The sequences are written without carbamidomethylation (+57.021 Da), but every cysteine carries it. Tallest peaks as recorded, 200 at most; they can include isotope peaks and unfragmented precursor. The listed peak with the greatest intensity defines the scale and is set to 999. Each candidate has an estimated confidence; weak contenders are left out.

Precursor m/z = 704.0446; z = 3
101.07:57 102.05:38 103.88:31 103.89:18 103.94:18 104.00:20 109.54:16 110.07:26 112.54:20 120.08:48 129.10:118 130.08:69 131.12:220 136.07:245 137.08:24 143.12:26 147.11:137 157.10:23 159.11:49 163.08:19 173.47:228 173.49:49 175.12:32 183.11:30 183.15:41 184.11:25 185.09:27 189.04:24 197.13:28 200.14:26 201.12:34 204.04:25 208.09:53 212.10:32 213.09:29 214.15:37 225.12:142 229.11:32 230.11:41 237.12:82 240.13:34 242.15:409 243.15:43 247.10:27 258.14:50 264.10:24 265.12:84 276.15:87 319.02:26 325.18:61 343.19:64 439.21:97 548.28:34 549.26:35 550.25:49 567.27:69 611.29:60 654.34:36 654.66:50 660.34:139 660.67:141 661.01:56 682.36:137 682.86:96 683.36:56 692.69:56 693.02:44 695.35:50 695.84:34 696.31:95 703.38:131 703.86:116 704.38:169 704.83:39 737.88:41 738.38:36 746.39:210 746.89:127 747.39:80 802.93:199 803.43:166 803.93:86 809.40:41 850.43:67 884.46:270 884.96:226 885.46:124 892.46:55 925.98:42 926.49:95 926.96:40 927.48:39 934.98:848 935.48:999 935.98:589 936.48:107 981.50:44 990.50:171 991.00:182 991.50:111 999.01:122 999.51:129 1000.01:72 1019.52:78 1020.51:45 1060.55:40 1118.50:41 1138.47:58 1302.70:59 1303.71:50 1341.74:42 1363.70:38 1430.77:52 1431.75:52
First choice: IQTYLQSTRPIIEQYEK
ID confidence: secure, 99%
Formula: C95H152N24O30; Monoisotopic mass: 2109.1106 Da; Mass error: +0.6 ppm; Explained intensity: 70%; Bond coverage: 13 of 16; Neutral mass: 2109.112 Da
Ion assignments: y1 (147.11); y2 (276.15); y3 (439.21); y4 (567.27); y5 (696.31); y6 (809.40); y8 (1019.52); y11 (1363.70); y11^2+ (682.36); y12^2+ (746.39); y13^2+ (802.93); y14^2+ (884.46); y15^2+ (934.98); y16^2+ (999.01); b2 (242.15); b3 (343.19); y1-H2O (129.10); y1-NH3 (130.08); y2-H2O (258.14); y4-H2O (549.26); y4-NH3 (550.25); y12-NH3^2+ (737.88); y15-H2O^2+ (925.98); y16-NH3^2+ (990.50); b2-NH3 (225.12); b3-H2O (325.18); a2 (214.15); int(QT-H2O) (212.10); int(QT) (230.11); int(TY-CO) (237.12); int(TY-H2O) (247.10); int(TY) (265.12); Q immonium (101.07); E immonium (102.05); Y immonium (136.07); Y immonium isotope (137.08); b2 isotope (243.15); y11^2+ isotope (682.86); y11^2+ 2nd isotope (683.36); y12-NH3^2+ isotope (738.38); y12^2+ isotope (746.89); y12^2+ 2nd isotope (747.39); y13^2+ isotope (803.43); y13^2+ 2nd isotope (803.93); y14^2+ isotope (884.96); y14^2+ 2nd isotope (885.46); y15^2+ isotope (935.48); y15^2+ 2nd isotope (935.98); y15^2+ 3rd isotope (936.48); y16-NH3^2+ isotope (991.00); y16-NH3^2+ 2nd isotope (991.50); y16^2+ isotope (999.51); y16^2+ 2nd isotope (1000.01)

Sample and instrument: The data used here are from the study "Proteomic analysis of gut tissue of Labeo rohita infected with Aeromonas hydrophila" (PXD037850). Derived from Labeo rohita. The sample: material: intestine tissue; treatment: vehicle (PBS injection); time: 48 hours post infection. Proteins were subjected to digestion with trypsin. Fragment spectra were generated by HCD and measured on Orbitrap Fusion.